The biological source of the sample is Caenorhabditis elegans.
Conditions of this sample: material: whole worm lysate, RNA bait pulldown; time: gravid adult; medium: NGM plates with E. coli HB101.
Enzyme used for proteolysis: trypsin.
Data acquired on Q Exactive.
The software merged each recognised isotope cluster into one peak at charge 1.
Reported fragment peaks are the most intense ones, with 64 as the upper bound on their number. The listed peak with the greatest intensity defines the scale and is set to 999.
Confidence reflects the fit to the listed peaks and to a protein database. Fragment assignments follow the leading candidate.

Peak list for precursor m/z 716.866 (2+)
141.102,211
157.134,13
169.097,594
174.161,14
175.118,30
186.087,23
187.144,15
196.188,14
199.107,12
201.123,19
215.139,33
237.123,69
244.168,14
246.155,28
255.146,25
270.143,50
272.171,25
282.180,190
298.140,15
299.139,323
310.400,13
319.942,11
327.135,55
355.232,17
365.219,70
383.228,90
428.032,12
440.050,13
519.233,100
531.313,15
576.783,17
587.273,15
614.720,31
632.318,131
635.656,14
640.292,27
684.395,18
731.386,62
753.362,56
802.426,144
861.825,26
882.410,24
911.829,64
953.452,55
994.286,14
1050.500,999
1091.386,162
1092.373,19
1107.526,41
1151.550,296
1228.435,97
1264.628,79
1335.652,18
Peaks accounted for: 141.102 a2, 169.097 b2, 175.118 y1, 187.144 int. IT-CO, 199.107 int. TP, 215.139 int. IT, 270.143 int. TPA, 282.180 b3, 298.140 int. PAE, 355.232 a4, 365.219 b4-H2O, 383.228 b4, 640.292 y5, 753.362 y6, 882.410 y7, 953.452 y8, 1050.500 y9, 1151.550 y10, 1264.628 y11
First choice: PAITPAEINYMGR (prob. 0.99)
Mods: none
Share of listed intensity explained: 63%
Cleavages seen: 8 of 12
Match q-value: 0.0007
Neutral mass: 1431.717 Da